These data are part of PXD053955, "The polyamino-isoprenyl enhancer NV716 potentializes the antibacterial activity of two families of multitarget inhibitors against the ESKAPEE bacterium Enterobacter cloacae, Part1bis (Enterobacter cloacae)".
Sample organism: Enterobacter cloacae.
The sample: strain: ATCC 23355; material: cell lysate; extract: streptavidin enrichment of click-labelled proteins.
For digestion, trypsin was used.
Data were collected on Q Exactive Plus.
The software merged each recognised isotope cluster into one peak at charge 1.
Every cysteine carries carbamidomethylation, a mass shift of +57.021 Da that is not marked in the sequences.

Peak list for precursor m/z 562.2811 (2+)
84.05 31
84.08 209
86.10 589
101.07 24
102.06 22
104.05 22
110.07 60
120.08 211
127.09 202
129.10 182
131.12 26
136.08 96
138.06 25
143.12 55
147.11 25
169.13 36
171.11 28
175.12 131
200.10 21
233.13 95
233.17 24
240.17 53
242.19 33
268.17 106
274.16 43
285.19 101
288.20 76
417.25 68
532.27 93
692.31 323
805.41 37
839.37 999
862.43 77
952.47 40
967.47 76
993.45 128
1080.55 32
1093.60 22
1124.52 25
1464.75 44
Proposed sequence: [+43.0058]-LKFCDELR
How sure: 0.50
Other possibilities: LK[+43.0058]FCDELR (prob. 0.35); something else (prob. 0.15)
Too few site-determining ions to place the modification firmly.
Species: Enterobacter cloacae
Fragment assignments for the first candidate: {"84.05": "imm E-18", "84.08": "imm K-17", "86.10": "imm L/I", "102.06": "imm E", "120.08": "imm F", "129.10": "a1", "175.12": "y1", "268.17": "b2-17", "285.19": "b2", "288.20": "y2", "417.25": "y3", "532.27": "y4", "692.31": "y5", "839.37": "y6", "967.47": "y7"}